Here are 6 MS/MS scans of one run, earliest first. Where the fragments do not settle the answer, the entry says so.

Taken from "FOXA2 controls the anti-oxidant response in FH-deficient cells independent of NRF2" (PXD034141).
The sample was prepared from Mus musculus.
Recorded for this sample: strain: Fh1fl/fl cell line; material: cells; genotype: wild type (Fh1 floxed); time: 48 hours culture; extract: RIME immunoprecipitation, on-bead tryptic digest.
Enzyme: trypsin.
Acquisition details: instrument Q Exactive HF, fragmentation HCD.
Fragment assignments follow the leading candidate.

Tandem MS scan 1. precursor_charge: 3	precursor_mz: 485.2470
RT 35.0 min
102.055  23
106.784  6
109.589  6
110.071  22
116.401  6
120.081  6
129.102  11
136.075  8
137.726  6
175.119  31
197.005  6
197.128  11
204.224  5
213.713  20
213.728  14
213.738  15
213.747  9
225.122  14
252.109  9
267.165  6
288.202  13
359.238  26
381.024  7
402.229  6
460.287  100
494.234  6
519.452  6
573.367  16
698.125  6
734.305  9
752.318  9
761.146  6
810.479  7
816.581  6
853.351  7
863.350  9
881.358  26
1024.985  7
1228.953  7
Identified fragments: y1 +R 175.12, y2 +L 288.20, y3 +A 359.24, y4 +T 460.29, y5 +I 573.37, b3 +K(glut)NH 494.23, b5 +EE 752.32, b6 +E 881.36, b5-H2O 734.31, b6-H2O 863.35, internal NH 252.11, Imm-E 102.06, Imm-H 110.07
Likeliest peptide: K(glut)NHEEEITALR - fairly high

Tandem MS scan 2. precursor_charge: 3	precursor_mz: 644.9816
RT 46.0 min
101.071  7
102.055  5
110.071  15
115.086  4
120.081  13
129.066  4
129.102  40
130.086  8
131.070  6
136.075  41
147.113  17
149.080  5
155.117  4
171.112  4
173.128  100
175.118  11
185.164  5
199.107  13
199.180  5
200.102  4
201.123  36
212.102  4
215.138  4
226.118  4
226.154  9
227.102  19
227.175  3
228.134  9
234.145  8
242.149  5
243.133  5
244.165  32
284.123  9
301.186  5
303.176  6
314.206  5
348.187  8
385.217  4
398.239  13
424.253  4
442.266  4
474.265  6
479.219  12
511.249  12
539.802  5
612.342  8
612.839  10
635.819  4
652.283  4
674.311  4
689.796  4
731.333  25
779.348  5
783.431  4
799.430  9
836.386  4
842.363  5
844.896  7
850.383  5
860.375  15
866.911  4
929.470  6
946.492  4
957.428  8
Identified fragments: y1 +K 147.11, y2 +P 244.17, y4 +PT 442.27, y7 +NNL 783.43, y8 +Y 946.49, y15++ 866.91, b2 +SL 201.12, b3 +L 314.21, b7 779.35, b8 +A 850.38, b12++ 689.80, y1-H2O 129.10, y1-NH3 130.09, y2-H2O 226.15, y4-H2O 424.25, y8-NH3 929.47, b15-H2O++ 836.39, a2 173.13, internal PT-CO 171.11, internal PT 199.11, internal LL-CO 199.18, internal LE-CO 215.14, internal LL 227.18, internal NL 228.13, internal LE 243.13, Imm-Q 101.07, Imm-E 102.06, Imm-H 110.07, Imm-Y 136.08
Likeliest peptide: SLLEGQEAHYNNLPTPK plus a sodium ion in place of a proton (+21.982 Da), site not determined - fairly high

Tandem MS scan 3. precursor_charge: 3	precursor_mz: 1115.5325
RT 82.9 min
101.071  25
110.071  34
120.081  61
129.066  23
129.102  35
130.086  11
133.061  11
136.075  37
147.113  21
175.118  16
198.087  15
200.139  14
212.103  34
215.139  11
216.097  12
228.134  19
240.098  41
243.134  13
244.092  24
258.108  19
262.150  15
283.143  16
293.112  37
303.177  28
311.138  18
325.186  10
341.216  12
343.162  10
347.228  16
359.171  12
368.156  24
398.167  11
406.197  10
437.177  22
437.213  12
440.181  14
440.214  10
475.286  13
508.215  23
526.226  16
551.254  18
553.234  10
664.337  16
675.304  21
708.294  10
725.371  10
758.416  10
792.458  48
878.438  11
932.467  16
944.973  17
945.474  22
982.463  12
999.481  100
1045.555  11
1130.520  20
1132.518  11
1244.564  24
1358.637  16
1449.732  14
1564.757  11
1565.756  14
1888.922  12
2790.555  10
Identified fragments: y1 +K 147.11, y3 +SL 347.23, y4 +Q 475.29, y7 +GFI 792.46, y12 1449.73, y12++ 725.37, y13 +N(deam) 1564.76, y16 +PNL 1888.92, y16++ 944.97, b2 +DQ 244.09, y1-H2O 129.10, y1-NH3 130.09, a2 216.10, internal PNL 325.19, internal ILN 341.22, internal NLN(deam) 343.16, internal YEI 406.20, internal FYE 440.18, internal PNLN(deam) 440.21, Imm-Q 101.07, Imm-F 120.08, Imm-Y 136.08, y16++ 13C 945.47, y13 13C 1565.76
Likeliest peptide: DQQSAFYEILNM(ox)PNLN(deam)EEQRN(deam)GFIQSLK - fairly high

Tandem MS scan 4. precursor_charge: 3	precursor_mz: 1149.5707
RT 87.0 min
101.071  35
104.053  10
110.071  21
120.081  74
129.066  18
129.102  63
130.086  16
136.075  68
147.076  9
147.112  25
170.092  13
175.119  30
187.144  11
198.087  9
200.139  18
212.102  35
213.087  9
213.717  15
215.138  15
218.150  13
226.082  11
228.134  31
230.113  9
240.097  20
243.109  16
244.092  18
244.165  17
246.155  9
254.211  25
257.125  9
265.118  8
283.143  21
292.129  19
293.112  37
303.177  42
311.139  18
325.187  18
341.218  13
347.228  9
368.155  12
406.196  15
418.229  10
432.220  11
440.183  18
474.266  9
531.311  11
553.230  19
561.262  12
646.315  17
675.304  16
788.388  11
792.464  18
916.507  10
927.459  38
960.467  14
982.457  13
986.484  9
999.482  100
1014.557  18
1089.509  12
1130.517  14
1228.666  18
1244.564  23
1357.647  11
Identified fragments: y1 +R 175.12, y2 +A 246.16, y4 +VE 474.27, y6 +GD 646.32, y9 +NSL 960.47, y10 +E 1089.51, Imm-Q 101.07, Imm-M 104.05
Likeliest peptide: RTLQTLEIDLDSM(ox)KNQN(deam)INLENSLGDVEAR - very low / RTLQTLEIDLDSM(ox)KN(deam)QNINLENSLGDVEAR - very low / RTLQTLEIDLDSM(ox)KNQNIN(deam)LENSLGDVEAR - very low / RTLQTLEIDLDSM(ox)KNQNINLENSLGDVEAR isolated at M+1 - very low
The 1 Da shift has two readings: isotope or deamidation.

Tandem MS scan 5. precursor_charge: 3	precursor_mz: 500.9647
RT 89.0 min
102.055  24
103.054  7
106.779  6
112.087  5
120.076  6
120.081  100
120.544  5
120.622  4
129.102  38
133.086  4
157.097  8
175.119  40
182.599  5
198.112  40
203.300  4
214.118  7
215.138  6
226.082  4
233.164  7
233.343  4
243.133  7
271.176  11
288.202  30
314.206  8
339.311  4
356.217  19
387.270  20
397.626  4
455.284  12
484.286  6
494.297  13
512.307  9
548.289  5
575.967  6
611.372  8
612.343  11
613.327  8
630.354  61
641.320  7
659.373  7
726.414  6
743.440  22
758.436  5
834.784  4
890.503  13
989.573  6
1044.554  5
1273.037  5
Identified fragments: y1 +R 175.12, y2 +I 288.20, y3 +V 387.27, y5 +EN 630.35, y6 +L 743.44, y7 +F 890.50, y8 +V 989.57, b2 +GV 157.10, b4 +LK(glut) 512.31, b5 +V 611.37, b6 +F 758.44, y2-NH3 271.18, y4-NH3 484.29, y5-H2O 612.34, y5-NH3 613.33, y6-NH3 726.41, b4-H2O 494.30, a2 129.10, internal NV 214.12, internal LE-CO 215.14, internal LE 243.13, internal LK(glut) 356.22, internal VLK(glut) 455.28, Imm-E 102.06, Imm-R-NH3 112.09, Imm-F 120.08
Likeliest peptide: GVLK(glut)VFLENVIR - fairly high

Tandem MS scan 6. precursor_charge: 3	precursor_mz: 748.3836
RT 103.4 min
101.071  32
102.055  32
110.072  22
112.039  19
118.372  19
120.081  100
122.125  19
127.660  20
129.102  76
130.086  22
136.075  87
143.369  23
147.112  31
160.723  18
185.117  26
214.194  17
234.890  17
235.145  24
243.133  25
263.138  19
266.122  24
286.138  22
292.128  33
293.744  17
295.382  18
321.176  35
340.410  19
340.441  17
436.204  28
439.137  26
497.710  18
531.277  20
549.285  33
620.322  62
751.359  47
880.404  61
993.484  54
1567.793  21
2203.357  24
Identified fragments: y1 +K 147.11, y3 +SS 321.18, y4 +D 436.20, y5 +L 549.29, y6 +A 620.32, y7 +M 751.36, y8 +E 880.40, y9 +L 993.48, b2 +VY 263.14, y1-H2O 129.10, y1-NH3 130.09, y5-H2O 531.28, a2 235.15, internal LE 243.13, internal VEG 286.14, internal YQ 292.13, Imm-Q 101.07, Imm-E 102.06, Imm-Y 136.08
Likeliest peptide: VYQSLSTAVEGLLEMALDSSK isolated at M+2 - fairly high